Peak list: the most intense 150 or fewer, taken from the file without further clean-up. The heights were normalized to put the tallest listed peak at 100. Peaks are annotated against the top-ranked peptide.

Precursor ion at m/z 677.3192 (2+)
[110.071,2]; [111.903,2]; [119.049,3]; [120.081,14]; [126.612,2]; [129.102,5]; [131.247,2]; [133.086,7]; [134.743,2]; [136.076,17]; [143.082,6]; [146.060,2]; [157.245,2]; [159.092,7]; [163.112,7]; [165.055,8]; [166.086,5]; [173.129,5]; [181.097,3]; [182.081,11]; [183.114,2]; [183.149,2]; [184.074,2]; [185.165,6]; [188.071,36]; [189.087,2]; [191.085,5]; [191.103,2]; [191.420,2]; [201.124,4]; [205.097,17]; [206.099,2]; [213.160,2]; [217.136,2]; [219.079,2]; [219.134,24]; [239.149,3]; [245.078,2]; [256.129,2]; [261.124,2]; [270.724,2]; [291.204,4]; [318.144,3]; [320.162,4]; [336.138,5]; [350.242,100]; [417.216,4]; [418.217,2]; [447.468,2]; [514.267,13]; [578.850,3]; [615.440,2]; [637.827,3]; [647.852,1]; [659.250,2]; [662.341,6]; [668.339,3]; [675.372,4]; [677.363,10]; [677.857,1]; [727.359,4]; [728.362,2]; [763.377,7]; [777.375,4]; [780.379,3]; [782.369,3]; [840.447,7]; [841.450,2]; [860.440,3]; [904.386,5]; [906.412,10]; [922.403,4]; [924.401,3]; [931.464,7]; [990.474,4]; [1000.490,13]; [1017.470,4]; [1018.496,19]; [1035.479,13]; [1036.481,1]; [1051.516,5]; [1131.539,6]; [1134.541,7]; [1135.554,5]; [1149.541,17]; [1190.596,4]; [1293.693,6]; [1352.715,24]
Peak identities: imm F 120.081 | imm W 159.092 | b2-NH3 183.114 | y1 205.097 | y1 isotope 206.099 | int(PAS) 256.129 | y2 336.138 | b5 662.341 | b6 763.377 | b7 860.440 | b8 931.464 | b9-H2O 1000.490 | b9 1018.496 | b10-H2O 1131.539 | b10 1149.541
Candidates, best first:
1. KAFWETPASMW - 99%
Modified residues: none | Formula: C65H88N14O16S | Theoretical neutral mass: 1352.6223 Da | Intensity explained: 21% | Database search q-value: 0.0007

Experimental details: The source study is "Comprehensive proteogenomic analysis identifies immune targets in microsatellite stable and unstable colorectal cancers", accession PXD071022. The sample material stems from Homo sapiens. Conditions of this sample: material: primary tumor tissue (colon); clinical group: colorectal adenocarcinoma; extract: HLA class I peptides (W6/32 immunoprecipitation). Digestion enzyme: none used. The experiment used Orbitrap Ascend as its mass spectrometer.